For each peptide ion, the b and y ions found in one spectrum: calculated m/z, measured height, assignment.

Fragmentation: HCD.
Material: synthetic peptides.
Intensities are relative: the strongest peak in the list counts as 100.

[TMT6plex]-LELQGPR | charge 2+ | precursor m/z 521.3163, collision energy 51
175.119|20 (y(1))
272.172|11 (y(2))
329.193|12 (y(3))
343.254|41 (b(1))
457.252|4 (y(4))
472.297|100 (b(2))
570.336|12 (y(5))
585.381|22 (b(3))
699.378|4 (y(6))
713.440|6 (b(4))
770.461|2 (b(5))

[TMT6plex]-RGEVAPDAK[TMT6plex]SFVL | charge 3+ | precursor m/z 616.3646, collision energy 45
132.102|10 (y(1))
193.639|5 (b(1)^2+)
222.150|5 (b(2)^2+)
231.170|18 (y(2))
286.671|100 (b(3)^2+)
336.206|29 (b(4)^2+)
371.724|42 (b(5)^2+)
386.271|19 (b(1))
420.250|8 (b(6)^2+)
443.293|5 (b(2))
477.764|85 (b(7)^2+)
513.282|10 (b(8)^2+)
572.335|42 (b(3))
671.404|26 (b(4))
691.911|23 (b(9)^2+)
735.427|12 (b(10)^2+)
742.441|27 (b(5))
808.962|3 (b(11)^2+)
893.566|4 (y(6))
954.521|32 (b(7))
1025.558|6 (b(8))
1105.646|2 (y(8))

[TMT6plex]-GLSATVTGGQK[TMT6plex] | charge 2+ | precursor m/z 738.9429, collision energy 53
287.192|100 (b(1))
376.276|12 (y(1))
400.276|35 (b(2))
487.308|47 (b(3))
504.334|2 (y(2))
558.345|25 (b(4))
561.356|2 (y(3))
618.377|3 (y(4))
659.393|11 (b(5))
719.425|2 (y(5))
758.461|1 (b(6))

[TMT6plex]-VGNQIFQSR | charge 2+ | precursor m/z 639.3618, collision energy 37
175.119|42 (y(1))
262.151|11 (y(2))
329.239|37 (b(1))
386.260|12 (b(2))
390.210|9 (y(3))
500.303|22 (b(3))
537.278|15 (y(4))
628.362|100 (b(4))
650.362|12 (y(5))
741.446|64 (b(5))
778.421|9 (y(6))
888.514|35 (b(6))
892.464|10 (y(7))
949.485|83 (y(8))
1016.573|15 (b(7))

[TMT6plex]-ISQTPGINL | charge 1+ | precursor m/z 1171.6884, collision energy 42
246.145|10 (y(2))
343.254|99 (b(1))
359.229|1 (y(3))
430.286|100 (b(2))
513.303|6 (y(5))
558.345|85 (b(3))
659.393|23 (b(4))
813.467|9 (b(6))

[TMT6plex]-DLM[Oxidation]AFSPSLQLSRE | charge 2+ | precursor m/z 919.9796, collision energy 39
304.162|6 (y(2))
345.197|100 (b(1))
391.194|7 (y(3))
458.281|35 (b(2))
504.278|7 (y(4))
605.317|9 (b(3))
632.336|5 (y(5))
676.354|7 (b(4))
745.420|6 (y(6))
832.452|3 (y(7))
846.453|24 (b(13)^2+)
910.454|7 (b(6))
929.505|23 (y(8))
1016.537|14 (y(9))
1094.539|1 (b(8))
1163.605|10 (y(10))
1234.643|13 (y(11))

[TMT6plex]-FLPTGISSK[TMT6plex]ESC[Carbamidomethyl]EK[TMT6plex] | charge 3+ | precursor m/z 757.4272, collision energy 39
376.276|19 (y(1))
377.239|100 (b(1))
490.323|53 (b(2))
505.318|6 (y(2))
587.375|1 (b(3))
619.844|3 (y(6)^2+)
663.360|4 (y(7)^2+)
665.349|7 (y(3))
688.423|4 (b(4))
695.429|2 (b(9)^2+)
706.876|9 (y(8)^2+)
745.445|6 (b(5))
752.381|15 (y(4))
759.950|3 (b(10)^2+)
763.418|3 (y(9)^2+)
791.929|6 (y(10)^2+)
803.466|1 (b(11)^2+)
842.453|6 (y(11)^2+)
858.529|2 (b(6))
881.424|9 (y(5))
883.482|1 (b(12)^2+)
890.979|37 (y(12)^2+)
945.561|2 (b(7))
947.521|6 (y(13)^2+)
1412.746|1 (y(8))

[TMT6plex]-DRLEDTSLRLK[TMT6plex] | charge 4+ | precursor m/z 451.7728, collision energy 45
251.153|31 (b(2)^2+)
323.234|6 (y(3)^2+)
345.197|39 (b(1))
372.216|20 (b(4)^2+)
376.276|100 (y(1))
379.776|8 (y(4)^2+)
423.292|11 (y(5)^2+)
429.730|90 (b(5)^2+)
439.244|8 (b(9)^3+)
473.816|43 (y(6)^2+)
480.253|17 (b(6)^2+)
489.360|65 (y(2))
523.769|34 (b(7)^2+)
531.329|20 (y(7)^2+)
595.851|18 (y(8)^2+)
652.393|11 (y(9)^2+)

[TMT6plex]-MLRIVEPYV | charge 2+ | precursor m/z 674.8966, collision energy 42
281.150|78 (y(2))
361.211|73 (b(1))
372.244|39 (b(4)^2+)
378.202|35 (y(3))
421.778|41 (b(5)^2+)
474.295|45 (b(2))
486.299|100 (b(6)^2+)
534.826|86 (b(7)^2+)
616.357|12 (b(8)^2+)
630.396|33 (b(3))
842.548|18 (b(5))
971.591|33 (b(6))